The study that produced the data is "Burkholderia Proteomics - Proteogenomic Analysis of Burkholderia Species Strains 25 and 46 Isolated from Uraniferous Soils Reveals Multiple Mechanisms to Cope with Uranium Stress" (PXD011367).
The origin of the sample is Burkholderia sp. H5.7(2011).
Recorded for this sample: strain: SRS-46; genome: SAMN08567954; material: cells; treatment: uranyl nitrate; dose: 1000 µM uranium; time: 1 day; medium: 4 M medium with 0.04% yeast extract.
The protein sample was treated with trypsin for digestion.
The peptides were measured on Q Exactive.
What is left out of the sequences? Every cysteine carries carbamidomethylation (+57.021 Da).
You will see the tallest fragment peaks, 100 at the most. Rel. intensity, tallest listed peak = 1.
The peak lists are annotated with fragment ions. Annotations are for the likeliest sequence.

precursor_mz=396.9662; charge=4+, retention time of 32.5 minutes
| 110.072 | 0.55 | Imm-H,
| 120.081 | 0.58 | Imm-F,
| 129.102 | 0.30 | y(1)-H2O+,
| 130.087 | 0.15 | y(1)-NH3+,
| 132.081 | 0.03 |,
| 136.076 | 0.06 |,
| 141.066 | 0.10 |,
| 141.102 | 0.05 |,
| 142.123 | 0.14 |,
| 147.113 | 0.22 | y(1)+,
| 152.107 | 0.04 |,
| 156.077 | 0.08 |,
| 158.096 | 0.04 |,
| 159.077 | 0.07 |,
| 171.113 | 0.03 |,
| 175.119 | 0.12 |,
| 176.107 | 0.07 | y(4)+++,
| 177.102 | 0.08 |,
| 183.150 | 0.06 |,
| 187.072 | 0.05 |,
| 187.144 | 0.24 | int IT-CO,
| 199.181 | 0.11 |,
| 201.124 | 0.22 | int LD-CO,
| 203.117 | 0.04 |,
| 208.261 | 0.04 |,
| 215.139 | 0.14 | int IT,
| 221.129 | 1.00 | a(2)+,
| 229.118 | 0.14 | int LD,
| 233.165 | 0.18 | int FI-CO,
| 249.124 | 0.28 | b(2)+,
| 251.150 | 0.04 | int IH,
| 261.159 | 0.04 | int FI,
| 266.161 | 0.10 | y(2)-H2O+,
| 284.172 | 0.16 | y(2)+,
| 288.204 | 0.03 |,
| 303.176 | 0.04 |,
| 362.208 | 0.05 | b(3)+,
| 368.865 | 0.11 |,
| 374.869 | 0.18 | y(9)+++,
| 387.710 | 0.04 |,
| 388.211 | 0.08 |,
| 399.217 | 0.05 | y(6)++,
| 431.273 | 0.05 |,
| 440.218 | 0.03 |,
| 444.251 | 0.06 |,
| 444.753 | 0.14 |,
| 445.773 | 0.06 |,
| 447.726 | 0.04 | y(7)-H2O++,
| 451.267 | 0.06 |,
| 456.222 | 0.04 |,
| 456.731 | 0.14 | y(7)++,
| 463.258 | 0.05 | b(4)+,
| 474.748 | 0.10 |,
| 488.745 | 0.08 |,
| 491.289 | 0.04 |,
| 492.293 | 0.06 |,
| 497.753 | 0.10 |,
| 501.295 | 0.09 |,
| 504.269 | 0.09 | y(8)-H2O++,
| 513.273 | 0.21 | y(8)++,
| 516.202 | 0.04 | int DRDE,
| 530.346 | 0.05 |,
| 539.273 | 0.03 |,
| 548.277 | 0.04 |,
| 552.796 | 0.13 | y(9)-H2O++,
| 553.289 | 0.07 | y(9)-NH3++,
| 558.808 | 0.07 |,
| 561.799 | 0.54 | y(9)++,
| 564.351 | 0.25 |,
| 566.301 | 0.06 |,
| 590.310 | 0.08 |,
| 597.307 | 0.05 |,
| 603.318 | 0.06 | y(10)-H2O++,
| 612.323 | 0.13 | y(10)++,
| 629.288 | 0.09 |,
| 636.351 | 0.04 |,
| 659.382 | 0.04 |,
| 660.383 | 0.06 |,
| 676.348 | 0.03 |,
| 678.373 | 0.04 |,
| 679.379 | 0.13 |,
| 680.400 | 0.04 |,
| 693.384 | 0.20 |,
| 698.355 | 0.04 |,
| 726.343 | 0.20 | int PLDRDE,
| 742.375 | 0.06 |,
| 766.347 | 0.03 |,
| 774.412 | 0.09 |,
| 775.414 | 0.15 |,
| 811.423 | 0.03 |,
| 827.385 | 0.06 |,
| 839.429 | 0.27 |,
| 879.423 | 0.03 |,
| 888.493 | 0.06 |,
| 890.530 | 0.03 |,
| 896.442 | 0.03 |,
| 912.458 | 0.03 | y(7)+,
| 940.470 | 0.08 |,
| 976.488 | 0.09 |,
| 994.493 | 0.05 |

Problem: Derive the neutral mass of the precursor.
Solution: 1583.836 Da, obtained as 4 × (m/z − 1.00728).

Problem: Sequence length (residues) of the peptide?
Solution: It has 13 residues.

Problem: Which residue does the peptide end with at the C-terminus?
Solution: Lysine, i.e. K.

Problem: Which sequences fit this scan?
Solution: TFITPLDRDEIHK
How sure: 0.99
Not ruled out: -

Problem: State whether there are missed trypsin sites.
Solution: Missed after R8; count 1.

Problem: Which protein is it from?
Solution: DUF47 domain-containing protein (CO711_01030, A0A119K289, Burkholderia cepacia), residues 68 to 80; number of other genes with the same peptide: 4.

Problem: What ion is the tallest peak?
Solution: At m/z 221.129 the ion is a(2)+, which denotes the first 2 residues (TF), charge 1+, minus CO.

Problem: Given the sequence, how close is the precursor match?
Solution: Error in ppm: +3.1 (calculated m/z 396.9650).